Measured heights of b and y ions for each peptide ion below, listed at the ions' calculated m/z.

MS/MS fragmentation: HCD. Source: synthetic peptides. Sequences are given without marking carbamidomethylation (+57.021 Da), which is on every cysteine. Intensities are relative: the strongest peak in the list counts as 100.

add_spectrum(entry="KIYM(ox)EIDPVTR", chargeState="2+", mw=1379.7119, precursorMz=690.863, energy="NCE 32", msms=[(175.119, 7, "y1"), (242.186, 6, "b2"), (276.167, 2, "y2"), (405.250, 4, "b3"), (472.288, 100, "y4"), (488.742, 2, "y8 2+"), (570.274, 5, "y9 2+"), (587.315, 10, "y5"), (681.328, 2, "b5"), (700.399, 10, "y6"), (794.412, 2, "b6"), (829.441, 17, "y7"), (909.439, 16, "b7"), (976.477, 8, "y8"), (1139.540, 17, "y9"), (1252.624, 4, "y10")])

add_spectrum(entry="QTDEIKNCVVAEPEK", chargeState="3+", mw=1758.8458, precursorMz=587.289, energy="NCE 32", msms=[(147.113, 13, "y1"), (230.114, 3, "b2"), (276.155, 4, "y2"), (373.208, 45, "y3"), (415.206, 2, "b7 2+"), (502.251, 8, "y4"), (523.253, 1, "y9 2+"), (573.288, 23, "y5"), (587.300, 100, "y10 2+"), (643.842, 5, "y11 2+"), (672.356, 38, "y6"), (708.364, 2, "y12 2+"), (715.362, 2, "b6"), (765.877, 6, "y13 2+"), (771.425, 8, "y7"), (816.401, 5, "y14 2+"), (829.405, 2, "b7"), (931.455, 8, "y8"), (1045.498, 7, "y9")])

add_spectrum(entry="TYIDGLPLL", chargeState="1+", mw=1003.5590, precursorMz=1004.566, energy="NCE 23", msms=[(342.239, 72, "y3"), (455.323, 22, "y4"), (550.251, 38, "b5"), (627.371, 23, "y6"), (663.335, 100, "b6"), (740.455, 31, "y7"), (760.388, 9, "b7"), (873.472, 43, "b8")])

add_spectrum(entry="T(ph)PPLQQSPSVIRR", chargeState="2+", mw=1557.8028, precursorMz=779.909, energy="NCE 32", msms=[(175.119, 5, "y1"), (640.875, 9, "y11 2+"), (689.402, 100, "y12 2+"), (727.457, 1, "y6"), (814.489, 1, "y7"), (1183.691, 1, "y10"), (1280.743, 2, "y11")])

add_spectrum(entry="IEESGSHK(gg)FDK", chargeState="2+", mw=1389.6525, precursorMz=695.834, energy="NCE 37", msms=[(147.113, 38, "y1"), (243.134, 100, "b2"), (262.140, 43, "y2"), (409.208, 18, "y3"), (466.733, 16, "y7 2+"), (510.249, 24, "y8 2+"), (639.291, 19, "y10 2+"), (651.346, 63, "y4"), (740.321, 30, "b7"), (788.405, 27, "y5"), (875.437, 19, "y6"), (932.458, 43, "y7"), (1019.490, 69, "y8"), (1148.533, 66, "y9"), (1277.576, 33, "y10")])